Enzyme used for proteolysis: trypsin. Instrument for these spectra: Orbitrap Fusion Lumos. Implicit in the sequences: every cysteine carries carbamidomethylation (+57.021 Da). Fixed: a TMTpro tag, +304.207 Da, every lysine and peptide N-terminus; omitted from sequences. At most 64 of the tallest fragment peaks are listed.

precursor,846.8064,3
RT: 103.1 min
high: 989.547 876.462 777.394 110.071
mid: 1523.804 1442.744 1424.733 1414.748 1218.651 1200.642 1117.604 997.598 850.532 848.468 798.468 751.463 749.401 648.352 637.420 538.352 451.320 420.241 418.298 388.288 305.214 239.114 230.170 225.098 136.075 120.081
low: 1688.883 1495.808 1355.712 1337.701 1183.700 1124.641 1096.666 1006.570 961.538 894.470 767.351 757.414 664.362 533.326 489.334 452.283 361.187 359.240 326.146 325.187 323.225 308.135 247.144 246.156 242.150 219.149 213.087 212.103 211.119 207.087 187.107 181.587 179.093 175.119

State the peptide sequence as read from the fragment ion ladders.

Since the precursor at m/z 846.8064 has charge 3+, its neutral mass is 2537.397 Da.

y series, C-terminal end first, starting from the mass of water plus a proton (19.018):
y1 451.320: +432.302 = K(+304.21)
y2 538.352: +87.032 = S
y3 637.420: +99.068 = V
y4 751.463: +114.043 = N
y5 850.532: +99.069 = V
y6 997.598: +147.066 = F
y7 1096.666: +99.068 = V
y8 1183.700: +87.034 = S
From the last y ion to the whole peptide (MH+): 1354.70 = unidentified residues

Start at 1.007 (a proton) and follow the b series from the N-terminus:
b1 420.241: +419.234 = D with the terminal +304.21
b2 533.326: +113.085 = L/I
b3 648.352: +115.026 = D
b4 777.394: +129.042 = E
b5 876.462: +99.068 = V
b6 989.547: +113.085 = L/I
b7 1117.604: +128.057 = Q
b8 1218.651: +101.047 = T
b9 1355.712: +137.061 = H
b10 1442.744: +87.032 = S
b12 1688.883: +246.139 = a gap, perhaps F + V

So the match is DLDEVLQTHSVFVNVSK, and its mass works out to 2537.399 Da. The ladders do not distinguish L from I.

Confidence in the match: 0.99
Interpreted peaks: 451.320 y(1), 538.352 y(2), 637.420 y(3), 751.463 y(4), 850.532 y(5), 997.598 y(6), 1096.666 y(7), 1183.700 y(8), 420.241 b(1), 533.326 b(2), 648.352 b(3), 777.394 b(4), 876.462 b(5), 989.547 b(6), 1117.604 b(7), 1218.651 b(8), 1355.712 b(9), 1442.744 b(10), 1688.883 b(12), 894.470 b(13)++, 1200.642 b(8)-H2O, 1337.701 b(9)-H2O, 1424.733 b(10)-H2O, 1523.804 b(11)-H2O, 749.401 a(4), 848.468 a(5), 1414.748 a(10), 187.107 SV internal, 207.087 HS-H2O internal, 211.119 TH-CO internal, 219.149 VF-CO internal, 225.098 HS internal, 239.114 TH internal, 242.150 LQ internal, 247.144 VF internal, 308.135 THS-H2O internal, 326.146 THS internal, 361.187 FVN internal, 110.071 Imm-H, 120.081 Imm-F, 305.214 cleaved tag